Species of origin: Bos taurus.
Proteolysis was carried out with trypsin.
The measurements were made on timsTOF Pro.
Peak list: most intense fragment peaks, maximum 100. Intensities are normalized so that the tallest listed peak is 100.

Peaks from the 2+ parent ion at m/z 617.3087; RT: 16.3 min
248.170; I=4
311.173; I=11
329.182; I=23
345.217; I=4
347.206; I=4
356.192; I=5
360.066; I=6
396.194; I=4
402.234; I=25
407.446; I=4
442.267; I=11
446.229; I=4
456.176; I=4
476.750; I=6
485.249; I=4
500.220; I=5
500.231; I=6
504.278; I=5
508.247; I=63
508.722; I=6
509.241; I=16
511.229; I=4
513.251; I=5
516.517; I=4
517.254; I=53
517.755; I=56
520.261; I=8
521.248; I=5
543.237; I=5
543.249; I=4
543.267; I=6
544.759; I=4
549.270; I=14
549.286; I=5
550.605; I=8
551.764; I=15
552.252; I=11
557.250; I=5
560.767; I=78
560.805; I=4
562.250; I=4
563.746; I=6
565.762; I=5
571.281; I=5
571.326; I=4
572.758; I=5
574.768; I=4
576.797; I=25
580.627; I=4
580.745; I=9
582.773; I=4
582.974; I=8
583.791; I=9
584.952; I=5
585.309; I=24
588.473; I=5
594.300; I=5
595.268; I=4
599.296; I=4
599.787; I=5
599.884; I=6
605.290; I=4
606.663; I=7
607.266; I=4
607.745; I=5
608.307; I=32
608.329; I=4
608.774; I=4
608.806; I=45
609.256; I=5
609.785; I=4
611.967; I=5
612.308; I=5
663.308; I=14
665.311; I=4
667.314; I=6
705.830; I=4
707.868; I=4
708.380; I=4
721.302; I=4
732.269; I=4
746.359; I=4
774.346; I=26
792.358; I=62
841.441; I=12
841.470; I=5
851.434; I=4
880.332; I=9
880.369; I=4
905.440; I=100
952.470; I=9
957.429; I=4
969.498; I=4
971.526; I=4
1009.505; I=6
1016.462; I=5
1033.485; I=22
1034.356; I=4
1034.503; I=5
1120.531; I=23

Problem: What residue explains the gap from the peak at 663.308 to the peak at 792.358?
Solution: The two peaks differ by 129.050; this matches threonine (T) with formylation, residue mass 129.043.

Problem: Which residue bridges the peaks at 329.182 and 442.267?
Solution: The spacing comes out at 113.085. That corresponds to leucine or isoleucine (L/I), residue mass 113.084.

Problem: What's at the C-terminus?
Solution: K (lysine).

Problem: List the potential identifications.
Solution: {"ISQLT[+27.9949]NM[+15.9949]GPTK": 0.90}

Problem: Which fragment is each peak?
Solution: 905.440 (y8), 560.767 (y10^2), 508.247 (y9-H2O^2), 792.358 (y7), 517.755 (y9^2+i), 517.254 (y9^2), 608.806 (precursor-NH3^2), 608.307 (precursor-H2O^2), 774.346 (y7-H2O), 402.234 (y4), 585.309 (precursor-CH4SO^2), 1120.531 (y10), 329.182 (b3), 1033.485 (y9), 551.764 (y10-H2O^2), 663.308 (y6), 549.270 (y5), 841.441 (y8-CH4SO), 442.267 (b4), 311.173 (b3-H2O), 552.252 (y10-NH3^2), 1016.462 (y9-NH3), 345.217 (y3), 969.498 (y9-CH4SO)

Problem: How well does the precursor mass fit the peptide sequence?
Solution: Theory gives m/z 617.3108; the error is then -3.4 ppm.

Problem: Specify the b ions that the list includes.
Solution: b3 and b4.

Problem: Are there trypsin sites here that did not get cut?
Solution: No, none.